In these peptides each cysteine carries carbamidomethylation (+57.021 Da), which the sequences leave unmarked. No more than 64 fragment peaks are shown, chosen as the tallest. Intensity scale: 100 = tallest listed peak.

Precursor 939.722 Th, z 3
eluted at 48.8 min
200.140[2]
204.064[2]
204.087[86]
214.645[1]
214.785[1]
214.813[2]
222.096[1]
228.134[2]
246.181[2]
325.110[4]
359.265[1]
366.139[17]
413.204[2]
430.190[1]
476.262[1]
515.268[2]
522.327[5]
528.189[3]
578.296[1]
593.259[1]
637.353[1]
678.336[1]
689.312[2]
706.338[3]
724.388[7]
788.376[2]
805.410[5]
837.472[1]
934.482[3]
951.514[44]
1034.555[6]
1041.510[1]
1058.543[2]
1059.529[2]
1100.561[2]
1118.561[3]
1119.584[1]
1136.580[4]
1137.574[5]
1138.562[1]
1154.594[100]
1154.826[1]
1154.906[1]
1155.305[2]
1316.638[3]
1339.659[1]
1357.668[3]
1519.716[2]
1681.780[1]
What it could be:
1. N[+1864.6342]ISDYLVK as its M+1 isotope 0.90
PTMs: an N-glycan of composition HexNAc2Hex9 on N1 | Chemical formula: C113H186N12O69 | Calculated mass: 2815.1415 Da | Residues the ladder does not order: none
Annotated peaks:
- y2, 246.181
- y3, 359.265
- y4, 522.327
- y5, 637.353
- y6, 724.388
- y7, 837.472
- b2, 228.134
- b4, 430.190
- b5, 593.259
- b6, 706.338
- b7, 805.410
- b6-17, 689.312
- b7-17, 788.376
- a2, 200.140
- oxonium HexNAc, 204.087
- oxonium HexHexNAc, 366.139
- Y0^2, 476.262
- oxonium Hex2HexNAc, 528.189
- Y0, 951.514
- Y1, 1154.594
- Y2, 1357.668
- Y3, 1519.716
- Y4, 1681.780

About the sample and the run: Species in the dataset: Bos taurus and Mus musculus. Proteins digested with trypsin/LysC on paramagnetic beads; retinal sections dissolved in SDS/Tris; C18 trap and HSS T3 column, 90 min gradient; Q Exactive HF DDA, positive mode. Sample conditions: material: retina serial section; section number: 3. Proteolysis was carried out with trypsin. Fragmentation: HCD; instrument: Q Exactive HF.